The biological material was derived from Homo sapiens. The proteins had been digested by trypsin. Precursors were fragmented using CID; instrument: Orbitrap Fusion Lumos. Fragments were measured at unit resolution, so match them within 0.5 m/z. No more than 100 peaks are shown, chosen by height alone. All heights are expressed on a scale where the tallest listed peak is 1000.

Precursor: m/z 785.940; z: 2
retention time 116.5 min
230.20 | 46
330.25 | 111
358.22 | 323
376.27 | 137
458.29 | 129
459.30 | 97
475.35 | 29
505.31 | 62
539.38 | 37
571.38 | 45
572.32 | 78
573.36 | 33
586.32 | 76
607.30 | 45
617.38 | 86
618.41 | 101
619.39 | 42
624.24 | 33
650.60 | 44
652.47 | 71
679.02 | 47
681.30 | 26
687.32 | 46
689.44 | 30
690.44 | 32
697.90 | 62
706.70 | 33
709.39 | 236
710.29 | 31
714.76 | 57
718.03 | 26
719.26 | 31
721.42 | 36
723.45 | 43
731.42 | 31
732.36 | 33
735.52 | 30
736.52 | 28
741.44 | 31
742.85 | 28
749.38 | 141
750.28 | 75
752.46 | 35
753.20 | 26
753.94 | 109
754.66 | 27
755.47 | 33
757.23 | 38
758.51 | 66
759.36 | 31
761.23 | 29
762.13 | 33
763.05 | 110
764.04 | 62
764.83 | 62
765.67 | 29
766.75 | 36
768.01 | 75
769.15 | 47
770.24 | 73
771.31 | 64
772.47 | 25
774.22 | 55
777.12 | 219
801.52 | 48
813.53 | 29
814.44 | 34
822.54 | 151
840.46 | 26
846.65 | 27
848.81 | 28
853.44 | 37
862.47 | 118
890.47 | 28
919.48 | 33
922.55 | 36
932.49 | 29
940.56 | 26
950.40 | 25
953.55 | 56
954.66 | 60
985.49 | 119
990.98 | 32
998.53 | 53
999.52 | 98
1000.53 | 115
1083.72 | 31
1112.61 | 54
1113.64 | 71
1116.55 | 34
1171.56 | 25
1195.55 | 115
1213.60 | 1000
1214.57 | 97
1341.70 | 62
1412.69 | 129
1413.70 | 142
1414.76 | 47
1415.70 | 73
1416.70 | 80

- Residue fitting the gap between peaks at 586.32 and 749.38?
  Peak-to-peak difference 163.06; matches tyrosine (Y), residue mass 163.06.

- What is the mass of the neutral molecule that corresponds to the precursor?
  (m/z − 1.00728) × 2 = 1569.865 Da.

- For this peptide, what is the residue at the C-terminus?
  It is lysine (K).

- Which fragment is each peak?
  a1 330.25 | b1 358.22 | y1 376.27 | y2 505.31 | b3 586.32 | y3 652.47 | y4 709.39 | y4 isotope 710.29 | a4 721.42 | b4-18 731.42 | b4-17 732.36 | b4 749.38 | b4 isotope 750.28 | parent-18(2+) 777.12 | y5 822.54 | b5 862.47 | b6 919.48 | y6 985.49 | y7 1116.55 | b8 1195.55 | y8 1213.60 | y8 isotope 1214.57

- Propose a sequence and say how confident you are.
  [+229.1629]-QPMYLGFEK[+229.1629] (confidence 0.99)

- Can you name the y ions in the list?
  y1, y2, y3, y4, y5, y6, y7 and y8.

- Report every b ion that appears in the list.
  b1, b3, b4, b5, b6 and b8.